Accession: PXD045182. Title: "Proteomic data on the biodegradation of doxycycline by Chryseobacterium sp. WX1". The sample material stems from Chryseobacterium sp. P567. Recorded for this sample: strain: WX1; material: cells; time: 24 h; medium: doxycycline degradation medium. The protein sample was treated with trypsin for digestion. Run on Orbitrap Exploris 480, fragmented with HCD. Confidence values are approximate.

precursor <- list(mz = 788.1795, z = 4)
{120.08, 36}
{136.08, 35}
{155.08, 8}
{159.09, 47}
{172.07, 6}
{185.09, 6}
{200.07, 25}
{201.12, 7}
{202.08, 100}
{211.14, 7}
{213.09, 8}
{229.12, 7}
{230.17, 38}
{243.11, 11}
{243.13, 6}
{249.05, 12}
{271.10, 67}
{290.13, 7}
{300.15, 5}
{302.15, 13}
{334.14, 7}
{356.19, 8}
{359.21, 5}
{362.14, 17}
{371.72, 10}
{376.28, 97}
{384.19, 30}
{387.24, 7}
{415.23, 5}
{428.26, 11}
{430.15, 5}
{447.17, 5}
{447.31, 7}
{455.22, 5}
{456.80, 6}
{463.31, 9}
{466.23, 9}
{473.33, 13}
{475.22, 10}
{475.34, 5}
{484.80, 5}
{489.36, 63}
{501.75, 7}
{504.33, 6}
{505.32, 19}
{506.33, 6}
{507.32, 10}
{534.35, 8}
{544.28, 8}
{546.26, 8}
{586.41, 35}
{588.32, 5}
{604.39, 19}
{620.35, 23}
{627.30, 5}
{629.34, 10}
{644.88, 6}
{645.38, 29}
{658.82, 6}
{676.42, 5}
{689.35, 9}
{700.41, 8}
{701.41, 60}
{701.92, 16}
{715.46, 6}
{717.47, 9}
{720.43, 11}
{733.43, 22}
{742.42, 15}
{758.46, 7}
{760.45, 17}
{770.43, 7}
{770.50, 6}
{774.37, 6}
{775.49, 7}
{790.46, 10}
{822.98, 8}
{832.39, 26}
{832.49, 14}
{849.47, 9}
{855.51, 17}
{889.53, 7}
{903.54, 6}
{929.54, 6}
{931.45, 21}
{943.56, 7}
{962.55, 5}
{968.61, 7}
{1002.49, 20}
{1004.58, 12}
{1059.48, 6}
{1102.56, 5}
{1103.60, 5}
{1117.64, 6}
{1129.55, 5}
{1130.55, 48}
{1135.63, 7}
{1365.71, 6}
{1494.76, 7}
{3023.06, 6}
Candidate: (tmt)-EAQALLLYAFANDAMQNIDIEPLK(tmt) [probable]
Modifications: a TMT 6/10/11-plex tag on the N-terminus and a TMT 6/10/11-plex tag on K24 | Error: +0.2 ppm | Explained intensity: 25% | Order not shown by the fragments: A2-A4, Y8-I18, D19-I20
Matched peaks: {"376.28": "y1", "489.36": "y2", "230.17": "cleaved tag", "120.08": "immonium F", "136.08": "immonium Y", "586.41": "y3", "855.51": "b6", "742.42": "b5", "629.34": "b4", "356.19": "QNI internal", "943.56": "y6", "968.61": "b7", "715.46": "y4", "359.21": "b1"}